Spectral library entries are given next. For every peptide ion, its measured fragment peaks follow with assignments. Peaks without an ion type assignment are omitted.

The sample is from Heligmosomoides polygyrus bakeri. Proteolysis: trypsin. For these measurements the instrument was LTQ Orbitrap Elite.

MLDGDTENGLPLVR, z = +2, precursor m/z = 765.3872
104.052 133 Imm-M
175.118 155 y1+
217.136 999 a2+
229.118 39 internal LD
231.097 15 internal TE
245.132 295 b2+
286.139 25 internal LDG
360.159 159 b3+
387.271 39 y3+
401.166 57 internal LDGD
417.179 26 b4+
467.294 34 y4-NH3+
484.324 833 y4+
532.207 87 b5+
597.402 72 y5+
615.248 27 b6-H2O+
643.325 19 y12++
654.430 249 y6+
690.858 36 y13-H2O++
699.861 53 y13++
744.287 31 b7-H2O+
751.449 19 y7-NH3+
756.382 78 p-H2O++
768.472 350 y7+
858.325 16 b8-H2O+
876.340 19 b8+
880.482 29 y8-NH3+
897.511 277 y8+
933.358 43 b9+
998.562 315 y9+
1046.438 28 b10+
1113.589 123 y10+
1152.595 28 y11-H2O+
1170.610 287 y11+
1267.623 77 y12-H2O+
1285.637 681 y12+
1398.720 56 y13+
Confidence: 0.99

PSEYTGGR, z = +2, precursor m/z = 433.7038
102.054 13 Imm-E
136.075 15 Imm-Y
157.096 172 a2+
167.082 59 b2-H2O+
185.092 159 b2+
189.086 11 internal SE-CO
217.082 18 internal SE
272.137 12 y3-NH3+
289.162 66 y3+
296.124 90 b3-H2O+
314.134 79 b3+
373.182 19 y4-NH3+
380.145 13 internal SEY
390.209 167 y4+
424.699 49 p-H2O++
449.203 23 a4+
477.198 18 b4+
536.250 12 y5-NH3+
553.273 289 y5+
664.304 38 y6-H2O+
682.315 399 y6+
751.336 79 y7-H2O+
769.346 999 y7+
Confidence: 0.99

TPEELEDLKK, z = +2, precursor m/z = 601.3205
129.101 186 y1-H2O+
130.085 53 y1-NH3+
147.112 162 y1+
171.112 150 a2+
275.207 64 y2+
310.140 27 b3-H2O+
328.150 70 b3+
356.146 42 internal PEE
388.292 107 y3+
457.194 79 b4+
469.233 20 internal PEEL
493.264 97 y8-H2O++
550.796 999 y9++
570.277 37 b5+
592.315 176 p-H2O++
632.363 89 y5+
681.305 10 b6-H2O+
699.321 27 b6+
713.299 39 internal PEELED
745.447 122 y6+
796.338 21 b7-H2O+
814.348 114 b7+
856.476 22 y7-H2O+
874.490 161 y7+
899.438 18 a8+
909.417 25 b8-H2O+
927.431 46 b8+
985.522 45 y8-H2O+
1003.531 255 y8+
1100.584 59 y9+
Confidence: 0.99